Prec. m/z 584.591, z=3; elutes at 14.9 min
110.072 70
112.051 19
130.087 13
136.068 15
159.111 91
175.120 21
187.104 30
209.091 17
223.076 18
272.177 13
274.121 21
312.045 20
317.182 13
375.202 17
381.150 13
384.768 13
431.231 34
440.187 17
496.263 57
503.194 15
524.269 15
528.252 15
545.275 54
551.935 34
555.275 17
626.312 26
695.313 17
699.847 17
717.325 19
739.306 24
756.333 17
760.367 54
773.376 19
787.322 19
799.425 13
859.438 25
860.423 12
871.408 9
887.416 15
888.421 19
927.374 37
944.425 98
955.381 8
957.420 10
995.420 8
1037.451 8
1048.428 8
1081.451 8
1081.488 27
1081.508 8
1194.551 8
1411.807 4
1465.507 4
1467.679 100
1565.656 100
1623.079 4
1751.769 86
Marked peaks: H immonium (110.07), a2 (159.11), y1 (175.12), y4 (431.23), y5-17 (528.25), y5 (545.28), precursor-98^3+ (551.94), y12^2+ (626.31), y13^2+ (699.85), y7-17 (756.33), y7 (773.38), y8 (887.42), y9 (944.43), y10 (1081.49), y11 (1194.55), y14-98 (1467.68), y14 (1565.66), precursor (1751.77)
Peptide: SVS[Phospho]FGIHGNNNNNAAR (75%); alternatively S[Phospho]VSFGIHGNNNNNAAR (20%)
The site of the modification is ambiguous.

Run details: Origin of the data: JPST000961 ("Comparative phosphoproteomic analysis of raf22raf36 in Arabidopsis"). Sampled organism(s): Arabidopsis thaliana. Protein digestion was performed with trypsin. The instrument in this experiment was TripleTOF 5600.